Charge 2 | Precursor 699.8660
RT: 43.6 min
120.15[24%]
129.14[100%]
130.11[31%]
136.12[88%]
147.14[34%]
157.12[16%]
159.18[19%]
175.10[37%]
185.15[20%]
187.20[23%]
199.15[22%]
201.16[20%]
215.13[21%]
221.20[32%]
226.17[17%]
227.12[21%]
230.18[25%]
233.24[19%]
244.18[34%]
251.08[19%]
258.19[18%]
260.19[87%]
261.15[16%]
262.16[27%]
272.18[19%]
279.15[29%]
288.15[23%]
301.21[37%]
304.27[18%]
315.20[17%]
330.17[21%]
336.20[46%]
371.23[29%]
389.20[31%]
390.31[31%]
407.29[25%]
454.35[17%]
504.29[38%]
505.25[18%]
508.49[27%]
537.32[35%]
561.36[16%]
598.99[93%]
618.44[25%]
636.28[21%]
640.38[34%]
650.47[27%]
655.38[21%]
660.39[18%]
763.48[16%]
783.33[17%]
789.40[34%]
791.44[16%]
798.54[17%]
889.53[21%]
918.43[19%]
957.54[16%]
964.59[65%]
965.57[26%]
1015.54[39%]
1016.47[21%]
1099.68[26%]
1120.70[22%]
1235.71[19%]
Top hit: YDGVSNLLFKDK (0.99)
Mods: none
Formula: C64H99N15O20
Calculated mass: 1397.7191 Da
Explained intensity: 34%
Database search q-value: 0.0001
Source protein: Transferrin-like domain-containing protein (A0A913YRB0)
Location: 701-712
Protein's organism: Exaiptasia diaphana
Neutral mass: 1397.717 Da
Residues whose order the peaks leave open: S5-N6
Fragment assignments: 129.14 y1-H2O; 964.59 y8; 336.20 b3; 504.29 b5-H2O; 537.32 y4; 147.14 y1; 244.18 y2-H2O; 390.31 y3; 279.15 b2; 262.16 y2; 650.47 y5; 965.57 y8 M+1; 407.29 a4; 120.15 F immonium; 1120.70 y10; 636.28 b6; 251.08 a2; 1235.71 y11; 763.48 y6

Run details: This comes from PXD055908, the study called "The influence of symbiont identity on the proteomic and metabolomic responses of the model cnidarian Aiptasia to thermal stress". The sample comes from Exaiptasia diaphana. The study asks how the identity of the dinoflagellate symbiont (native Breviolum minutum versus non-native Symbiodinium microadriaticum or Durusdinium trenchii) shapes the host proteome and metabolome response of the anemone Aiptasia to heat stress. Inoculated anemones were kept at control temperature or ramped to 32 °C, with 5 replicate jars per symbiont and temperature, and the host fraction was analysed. The sample: material: host tissue fraction (symbionts removed). Digested with trypsin. The peptide ions were fragmented by HCD; the mass spectrometer was Orbitrap Fusion Lumos. Fragment m/z values are accurate only to about 0.5.